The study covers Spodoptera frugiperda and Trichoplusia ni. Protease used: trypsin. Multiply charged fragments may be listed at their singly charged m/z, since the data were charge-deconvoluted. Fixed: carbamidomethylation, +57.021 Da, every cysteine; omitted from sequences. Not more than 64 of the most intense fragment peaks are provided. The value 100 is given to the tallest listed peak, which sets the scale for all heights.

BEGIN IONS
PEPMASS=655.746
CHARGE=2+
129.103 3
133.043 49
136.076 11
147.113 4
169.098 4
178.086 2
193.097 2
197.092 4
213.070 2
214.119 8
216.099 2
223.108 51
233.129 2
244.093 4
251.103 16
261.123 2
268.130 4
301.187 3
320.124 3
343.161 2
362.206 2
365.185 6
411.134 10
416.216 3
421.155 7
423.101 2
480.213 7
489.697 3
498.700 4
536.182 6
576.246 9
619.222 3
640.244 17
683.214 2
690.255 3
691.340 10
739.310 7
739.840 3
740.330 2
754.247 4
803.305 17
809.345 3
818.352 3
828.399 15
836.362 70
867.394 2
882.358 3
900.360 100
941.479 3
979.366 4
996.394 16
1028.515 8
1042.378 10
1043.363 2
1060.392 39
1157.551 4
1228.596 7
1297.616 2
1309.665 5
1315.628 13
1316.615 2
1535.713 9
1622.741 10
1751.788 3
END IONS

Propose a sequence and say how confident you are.
SYCPYCDM[Oxidation]AK
Confidence in the match: 0.99

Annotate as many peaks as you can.
147.113 y(1); 365.185 y(3); 480.213 y(4); 640.244 y(5); 803.305 y(6); 900.360 y(7); 1060.392 y(8); 251.103 b(2); 411.134 b(3); 129.103 y(1)-H2O; 301.187 y(3)-CH4SO; 416.216 y(4)-CH4SO; 576.246 y(5)-CH4SO; 739.310 y(6)-CH4SO; 836.362 y(7)-CH4SO; 882.358 y(7)-H2O; 996.394 y(8)-CH4SO; 1042.378 y(8)-H2O; 1043.363 y(8)-NH3; 223.108 a(2); 233.129 int PY-CO; 261.123 int PY; 421.155 int YCP; 423.101 int CDM[Oxidation]; 536.182 int PYCD; 683.214 int PYCDM[Oxidation]; 133.043 imm(C(cam)); 136.076 imm(Y)

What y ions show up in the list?
y1, y3, y4, y5, y6, y7 and y8.

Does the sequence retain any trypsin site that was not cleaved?
Missed sites: 0.